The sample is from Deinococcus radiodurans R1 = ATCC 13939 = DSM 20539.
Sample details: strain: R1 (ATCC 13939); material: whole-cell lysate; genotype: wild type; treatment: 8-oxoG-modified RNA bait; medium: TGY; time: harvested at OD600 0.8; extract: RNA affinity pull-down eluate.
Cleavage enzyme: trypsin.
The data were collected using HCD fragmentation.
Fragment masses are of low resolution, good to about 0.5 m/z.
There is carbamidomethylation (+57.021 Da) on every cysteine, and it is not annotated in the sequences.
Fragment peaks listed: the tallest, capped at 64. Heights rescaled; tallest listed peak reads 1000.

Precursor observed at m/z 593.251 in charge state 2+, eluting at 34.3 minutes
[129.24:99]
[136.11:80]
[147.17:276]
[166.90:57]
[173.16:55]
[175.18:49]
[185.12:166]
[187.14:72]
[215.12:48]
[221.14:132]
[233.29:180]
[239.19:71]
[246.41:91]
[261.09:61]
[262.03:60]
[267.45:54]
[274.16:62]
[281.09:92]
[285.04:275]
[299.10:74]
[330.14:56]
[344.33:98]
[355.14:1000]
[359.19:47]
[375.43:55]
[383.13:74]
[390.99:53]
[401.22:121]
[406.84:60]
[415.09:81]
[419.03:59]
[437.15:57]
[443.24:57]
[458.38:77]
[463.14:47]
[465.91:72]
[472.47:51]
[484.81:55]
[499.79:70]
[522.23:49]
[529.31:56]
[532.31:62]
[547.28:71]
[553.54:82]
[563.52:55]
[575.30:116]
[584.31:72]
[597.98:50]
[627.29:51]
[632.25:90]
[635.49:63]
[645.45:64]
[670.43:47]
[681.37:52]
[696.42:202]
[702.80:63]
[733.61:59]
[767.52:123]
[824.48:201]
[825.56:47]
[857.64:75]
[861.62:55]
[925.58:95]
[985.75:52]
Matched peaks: y1 +K at 147.17, y2 +V at 246.41, y6 at 696.42, y7 +A at 767.52, y8 +G at 824.48, y9 +T at 925.58, b2 +EM at 261.09, b6 at 547.28, y1-H2O at 129.24, b4-H2O at 401.22, b6-H2O at 529.31, a2 at 233.29, b3-H2O or y3-NH3 at 344.33
Interpretation: EMTGAGMM[Oxidation]DVK
Conf.: 0.65
Alternative assignments: EMTGAGM[Oxidation]MDVK (confidence 0.35)
From protein: Elongation factor Ts (tsf, Q9RU80) | Observed mass: 1184.487 Da